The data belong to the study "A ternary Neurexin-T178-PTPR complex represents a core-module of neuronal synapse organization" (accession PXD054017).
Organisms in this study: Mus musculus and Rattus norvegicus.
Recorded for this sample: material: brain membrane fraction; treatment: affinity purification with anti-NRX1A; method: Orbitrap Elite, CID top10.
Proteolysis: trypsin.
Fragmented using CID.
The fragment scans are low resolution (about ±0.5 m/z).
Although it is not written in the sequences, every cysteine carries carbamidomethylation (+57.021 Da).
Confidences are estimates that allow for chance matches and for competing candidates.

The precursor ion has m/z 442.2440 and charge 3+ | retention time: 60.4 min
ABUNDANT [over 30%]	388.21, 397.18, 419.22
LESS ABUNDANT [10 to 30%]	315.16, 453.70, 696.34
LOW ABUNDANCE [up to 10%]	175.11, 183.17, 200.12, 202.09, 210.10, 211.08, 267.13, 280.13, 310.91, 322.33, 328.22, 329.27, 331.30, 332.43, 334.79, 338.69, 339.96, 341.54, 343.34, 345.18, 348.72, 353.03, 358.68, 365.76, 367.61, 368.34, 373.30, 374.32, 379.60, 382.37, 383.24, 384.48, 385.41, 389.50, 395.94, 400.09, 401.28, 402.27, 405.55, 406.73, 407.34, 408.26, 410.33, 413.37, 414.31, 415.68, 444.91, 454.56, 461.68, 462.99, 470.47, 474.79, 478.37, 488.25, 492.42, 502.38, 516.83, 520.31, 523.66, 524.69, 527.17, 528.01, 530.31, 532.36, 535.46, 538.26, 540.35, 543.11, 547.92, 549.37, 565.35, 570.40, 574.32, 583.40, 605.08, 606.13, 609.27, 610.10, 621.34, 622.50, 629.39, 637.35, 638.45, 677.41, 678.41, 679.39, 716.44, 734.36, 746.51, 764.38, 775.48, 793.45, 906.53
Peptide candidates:
#1 NIHLMSPLPFR: confident, 99%
Elemental formula: C61H97N17O14S
Calculated monoisotopic mass: 1323.7122 Da
Share of listed intensity explained: 66%
Cleavages seen: 7 of 10
Protein's organism: Mus musculus
Peak identities: y2 322.33 | y3 419.22 | y4 532.36 | y5 629.39 | y5^2+ 315.16 | y6^2+ 358.68 | y9^2+ 549.37 | b3^2+ 183.17 | b5 609.27 | b6 696.34 | b6^2+ 348.72 | b7 793.45 | b7^2+ 397.18 | b8 906.53 | b8^2+ 453.70 | y3-18 401.28 | b7-18^2+ 388.21 | b8-18^2+ 444.91 | b5 13C 610.10